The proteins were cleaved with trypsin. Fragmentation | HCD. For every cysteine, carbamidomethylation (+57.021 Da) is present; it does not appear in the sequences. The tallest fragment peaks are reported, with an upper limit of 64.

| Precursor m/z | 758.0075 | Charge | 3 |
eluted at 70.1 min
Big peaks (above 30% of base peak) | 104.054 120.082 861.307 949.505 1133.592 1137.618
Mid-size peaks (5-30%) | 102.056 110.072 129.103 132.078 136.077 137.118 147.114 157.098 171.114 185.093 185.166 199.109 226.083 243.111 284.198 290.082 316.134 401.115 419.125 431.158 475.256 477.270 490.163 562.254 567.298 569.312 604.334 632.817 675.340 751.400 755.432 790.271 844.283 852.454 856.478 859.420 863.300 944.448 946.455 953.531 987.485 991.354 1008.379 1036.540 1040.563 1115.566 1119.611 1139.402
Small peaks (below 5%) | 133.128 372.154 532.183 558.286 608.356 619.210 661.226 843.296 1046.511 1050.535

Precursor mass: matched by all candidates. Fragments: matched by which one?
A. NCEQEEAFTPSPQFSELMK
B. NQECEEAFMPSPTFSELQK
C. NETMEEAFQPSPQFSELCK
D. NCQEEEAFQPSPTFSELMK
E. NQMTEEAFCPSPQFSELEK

NQECEEAFMPSPTFSELQK (B). Per candidate, the matched b and y ions number 7 for A, 18 for B, 1 for C, 7 for D and 2 for E.

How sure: 99%
Annotation: 147.114: y1, 604.334: y5, 751.400: y6, 852.454: y7, 949.505: y8, 475.256: y8++, 1036.540: y9, 1133.592: y10, 567.298: y10++, 632.817: y11++, 243.111: b2, 372.154: b3, 532.183: b4, 661.226: b5, 790.271: b6, 861.307: b7, 1008.379: b8, 1139.402: b9, 129.103: y1-H2O, 1115.566: y10-H2O, 558.286: y10-H2O++, 226.083: b2-NH3, 843.296: b7-H2O, 844.283: b7-NH3, 991.354: b8-NH3, 157.098: PS-CO internal, 171.114: PT-CO internal, 185.093: PS internal, 199.109: PT internal, 290.082: EC internal, 316.134: MPS internal, 401.115: ECE-H2O internal, 419.125: ECE internal, 490.163: CEEA internal, 562.254: PTFSE internal, 675.340: PTFSEL internal, 102.056: immonium E, 104.054: immonium M, 120.082: immonium F